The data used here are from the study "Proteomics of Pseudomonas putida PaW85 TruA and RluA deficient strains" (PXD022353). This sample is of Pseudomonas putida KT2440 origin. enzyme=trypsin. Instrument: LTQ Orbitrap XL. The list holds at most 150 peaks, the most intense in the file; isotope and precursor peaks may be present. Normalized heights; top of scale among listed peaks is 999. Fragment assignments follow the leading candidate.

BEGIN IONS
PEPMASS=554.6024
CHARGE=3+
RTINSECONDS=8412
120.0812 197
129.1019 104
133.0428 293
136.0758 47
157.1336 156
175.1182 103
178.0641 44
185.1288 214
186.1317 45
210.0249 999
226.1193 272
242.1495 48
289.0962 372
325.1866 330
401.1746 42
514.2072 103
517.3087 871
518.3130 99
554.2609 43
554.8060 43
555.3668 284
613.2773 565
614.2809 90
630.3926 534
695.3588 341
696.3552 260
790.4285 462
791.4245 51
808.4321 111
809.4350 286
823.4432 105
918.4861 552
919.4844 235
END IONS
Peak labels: 133.0428 = a1, 175.1182 = y1, 226.1193 = internal QP, 242.1495 = internal QL, 289.0962 = b2, 325.1866 = internal PQV, 514.2072 = b4, 517.3087 = y4, 518.3130 = y4 M+1, 613.2773 = b5, 614.2809 = b5 M+1, 630.3926 = y5, 790.4285 = y6, 791.4245 = y6 M+1, 918.4861 = y8, 919.4844 = y8 M+1
Leading candidate: C[Carbamidomethyl]QPQVMGAC[Carbamidomethyl]LTQLR
Assignment confidence: possible, 50%
Other contenders: C[Carbamidomethyl]QPQVMGAC[Carbamidomethyl]LTQIR (possible, 50%)